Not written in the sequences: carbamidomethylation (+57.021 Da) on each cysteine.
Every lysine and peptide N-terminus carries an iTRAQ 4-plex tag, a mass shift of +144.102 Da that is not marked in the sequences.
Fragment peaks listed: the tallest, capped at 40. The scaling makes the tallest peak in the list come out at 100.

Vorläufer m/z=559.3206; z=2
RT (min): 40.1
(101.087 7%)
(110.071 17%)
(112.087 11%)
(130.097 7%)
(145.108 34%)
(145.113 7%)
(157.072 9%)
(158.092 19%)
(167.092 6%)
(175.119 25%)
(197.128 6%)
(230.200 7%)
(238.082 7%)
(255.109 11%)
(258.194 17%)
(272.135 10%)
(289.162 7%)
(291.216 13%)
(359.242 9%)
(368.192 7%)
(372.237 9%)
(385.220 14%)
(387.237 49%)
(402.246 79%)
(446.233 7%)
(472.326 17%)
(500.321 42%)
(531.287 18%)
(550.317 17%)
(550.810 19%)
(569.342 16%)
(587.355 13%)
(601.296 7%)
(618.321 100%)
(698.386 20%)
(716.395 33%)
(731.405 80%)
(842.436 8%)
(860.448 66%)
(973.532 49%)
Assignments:
175.119 y(1) +R
289.162 y(2) +N
402.246 y(3) +L
531.287 y(4) +E
618.321 y(5) +S
731.405 y(6) +I
860.448 y(7) +E
258.194 b(1) +I
387.237 b(2) +E
500.321 b(3) +I
587.355 b(4) +S
716.395 b(5) +E
158.092 y(1)-NH3
272.135 y(2)-NH3
385.220 y(3)-NH3
601.296 y(5)-NH3
842.436 y(7)-H2O
569.342 b(4)-H2O
698.386 b(5)-H2O
230.200 a(1)
359.242 a(2)
472.326 a(3)
550.317 precursor-H2O²⁺
550.810 precursor-NH3²⁺
112.087 imm(R-NH3)
145.108 intact tag
Interpretation: IEISELNR (prob. 99%)
Modified residues: only the fixed ones
Formula: C45[13C]3H84N13[15N]O16
Matched intensity: 82%
Order taken from the database: none

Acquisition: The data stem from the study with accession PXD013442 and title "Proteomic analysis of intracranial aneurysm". Sample species: Homo sapiens. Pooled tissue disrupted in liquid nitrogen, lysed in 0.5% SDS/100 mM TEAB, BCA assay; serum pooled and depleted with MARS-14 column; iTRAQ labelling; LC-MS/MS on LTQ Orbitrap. Recorded for this sample: material: brain vessel tissue; groups in itraq mix: control and three intracranial aneurysm subgroups (pooled). The protease used was trypsin. Spectra from LTQ Orbitrap, fragmentation method HCD.